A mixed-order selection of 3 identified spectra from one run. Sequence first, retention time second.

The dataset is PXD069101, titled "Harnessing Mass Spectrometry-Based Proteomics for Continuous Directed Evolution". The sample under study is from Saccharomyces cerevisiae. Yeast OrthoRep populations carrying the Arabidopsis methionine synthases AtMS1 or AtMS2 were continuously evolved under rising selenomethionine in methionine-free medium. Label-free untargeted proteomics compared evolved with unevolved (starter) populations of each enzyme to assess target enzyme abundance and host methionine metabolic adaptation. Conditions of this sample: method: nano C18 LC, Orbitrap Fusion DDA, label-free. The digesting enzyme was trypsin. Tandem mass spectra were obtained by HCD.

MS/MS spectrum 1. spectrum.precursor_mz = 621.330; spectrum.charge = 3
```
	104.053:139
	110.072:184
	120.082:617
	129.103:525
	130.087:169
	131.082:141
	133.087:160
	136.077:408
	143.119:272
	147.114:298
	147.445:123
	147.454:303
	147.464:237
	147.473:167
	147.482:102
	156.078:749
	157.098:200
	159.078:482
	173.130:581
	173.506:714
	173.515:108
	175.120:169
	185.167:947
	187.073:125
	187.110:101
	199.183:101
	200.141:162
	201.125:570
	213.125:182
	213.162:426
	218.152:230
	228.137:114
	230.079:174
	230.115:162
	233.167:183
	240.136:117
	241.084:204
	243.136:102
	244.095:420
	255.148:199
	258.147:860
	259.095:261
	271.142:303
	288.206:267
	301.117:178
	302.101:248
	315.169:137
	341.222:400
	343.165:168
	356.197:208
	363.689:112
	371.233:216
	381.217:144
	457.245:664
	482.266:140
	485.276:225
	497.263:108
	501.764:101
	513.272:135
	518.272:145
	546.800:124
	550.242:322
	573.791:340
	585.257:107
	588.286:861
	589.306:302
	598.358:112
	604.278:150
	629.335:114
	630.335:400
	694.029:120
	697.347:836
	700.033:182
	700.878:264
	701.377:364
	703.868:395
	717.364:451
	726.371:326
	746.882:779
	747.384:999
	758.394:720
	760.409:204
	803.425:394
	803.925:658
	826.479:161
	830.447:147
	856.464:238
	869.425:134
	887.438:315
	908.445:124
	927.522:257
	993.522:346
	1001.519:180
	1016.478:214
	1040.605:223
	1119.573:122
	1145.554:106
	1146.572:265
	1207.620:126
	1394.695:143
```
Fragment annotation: imm F (120.08), b3 (244.10), imm Y (136.08), y12^2 (630.34), y13^2 (703.87), y11^2 (573.79), y7 (726.37), y6 (589.31), y11 (1146.57), y14^2 (760.41), imm H (110.07), y1 (175.12), b4 (343.17), y5 (518.27), a4 (315.17), y7^2 (363.69), y9^2 (501.76)
Best candidate: GDAVLFLGSLYHAASANR (0.99)
Eluted at 27.1 min

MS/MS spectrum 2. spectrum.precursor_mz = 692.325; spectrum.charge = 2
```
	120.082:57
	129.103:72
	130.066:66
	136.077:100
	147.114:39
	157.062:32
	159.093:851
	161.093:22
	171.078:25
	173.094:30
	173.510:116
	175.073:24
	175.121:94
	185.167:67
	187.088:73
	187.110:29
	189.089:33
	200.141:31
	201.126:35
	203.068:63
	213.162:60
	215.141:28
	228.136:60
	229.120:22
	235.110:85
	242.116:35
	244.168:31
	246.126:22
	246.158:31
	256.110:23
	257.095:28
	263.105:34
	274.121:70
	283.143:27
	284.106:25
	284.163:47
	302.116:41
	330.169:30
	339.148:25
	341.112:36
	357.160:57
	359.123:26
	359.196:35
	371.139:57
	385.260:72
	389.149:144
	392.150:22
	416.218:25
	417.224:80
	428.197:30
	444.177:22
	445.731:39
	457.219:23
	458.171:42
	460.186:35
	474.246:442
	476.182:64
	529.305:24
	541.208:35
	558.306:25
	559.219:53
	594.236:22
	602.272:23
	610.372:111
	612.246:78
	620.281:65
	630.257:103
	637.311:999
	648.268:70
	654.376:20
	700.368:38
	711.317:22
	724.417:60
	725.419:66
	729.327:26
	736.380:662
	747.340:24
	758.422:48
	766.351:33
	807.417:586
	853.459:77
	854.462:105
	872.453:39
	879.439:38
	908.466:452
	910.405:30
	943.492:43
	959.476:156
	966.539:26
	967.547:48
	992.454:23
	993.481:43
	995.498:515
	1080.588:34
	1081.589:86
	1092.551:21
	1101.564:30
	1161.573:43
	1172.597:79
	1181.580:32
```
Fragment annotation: y6 (637.31), imm W (159.09), y7 (736.38), y8 (807.42), y10 (995.50), y9 (908.47), y5 (474.25), b3 (389.15), b6-18 (630.26), imm Y (136.08), y1 (175.12), y4 (417.22), b6 (648.27), int. WS (274.12), y6-17 (620.28), b4 (476.18), b2 (203.07), b3-18 (371.14), b5-18 (559.22), b4-18 (458.17), int. DW (302.12), y9-18^2 (445.73), int. STAV (359.20), int. ST (189.09), y11 (1181.58), y2 (246.16), b8 (910.41), int. TA (173.09), b7-18 (729.33), int. ST-18 (171.08), b7 (747.34), a2 (175.07), y5-17 (457.22), int. WS-18 (256.11), int. WS-28 (246.13), int. ST-28 (161.09)
Best candidate: SDWSTAVYGGNAR (0.99)
Eluted at 15.8 min

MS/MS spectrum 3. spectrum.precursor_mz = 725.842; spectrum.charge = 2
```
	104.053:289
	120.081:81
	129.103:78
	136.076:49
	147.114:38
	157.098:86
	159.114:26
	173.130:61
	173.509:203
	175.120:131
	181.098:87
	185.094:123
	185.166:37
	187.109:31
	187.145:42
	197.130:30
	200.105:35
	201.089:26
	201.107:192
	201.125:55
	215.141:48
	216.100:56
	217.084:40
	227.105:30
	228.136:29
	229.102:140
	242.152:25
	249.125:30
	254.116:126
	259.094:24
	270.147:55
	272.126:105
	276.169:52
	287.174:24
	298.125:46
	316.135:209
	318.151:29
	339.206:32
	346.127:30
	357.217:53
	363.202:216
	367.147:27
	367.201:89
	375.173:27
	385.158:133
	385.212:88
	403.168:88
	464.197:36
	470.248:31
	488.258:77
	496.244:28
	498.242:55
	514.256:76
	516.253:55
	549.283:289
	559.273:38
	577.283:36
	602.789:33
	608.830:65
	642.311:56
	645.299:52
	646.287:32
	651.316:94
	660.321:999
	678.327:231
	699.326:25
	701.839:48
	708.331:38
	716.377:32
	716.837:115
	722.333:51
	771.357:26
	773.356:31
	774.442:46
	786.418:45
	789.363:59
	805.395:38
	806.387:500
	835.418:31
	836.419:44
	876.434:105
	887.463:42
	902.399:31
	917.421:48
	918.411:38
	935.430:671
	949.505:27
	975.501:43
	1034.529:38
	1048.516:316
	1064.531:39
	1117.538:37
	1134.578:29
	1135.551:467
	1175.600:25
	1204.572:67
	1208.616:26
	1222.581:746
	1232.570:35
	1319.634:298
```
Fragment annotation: y11^2 (660.32), y10 (1222.58), y7 (935.43), y6 (806.39), y9 (1135.55), y8 (1048.52), y11 (1319.63), imm M (104.05), y4 (549.28), y5 (678.33), y3 (363.20), b3 (316.14), a2 (201.11), b2 (229.10), b4-18 (385.16), y1 (175.12), int. PSS-18 (254.12), int. PS (185.09), parent-18^2 (716.84), int. PSS (272.13), y11-18^2 (651.32), b4 (403.17), int. PSSL (385.21), int. PS-28 (157.10), a5 (488.26), int. PSSLE (514.26), y10-18 (1204.57), int. SL-28 (173.13), y6-17 (789.36), int. PSSLEQ (642.31), b5 (516.25), int. SL (201.13), b5-18 (498.24), b6 (645.30), y2 (276.17), y7-18 (917.42), b3-18 (298.13), y7-17 (918.41), y9-18^2 (559.27), y9-18 (1117.54), y10-18^2 (602.79), b7 (773.36), b8 (902.40), a4 (375.17)
Best candidate: MPSSLEQEWSTR (0.99)
Eluted at 18.3 min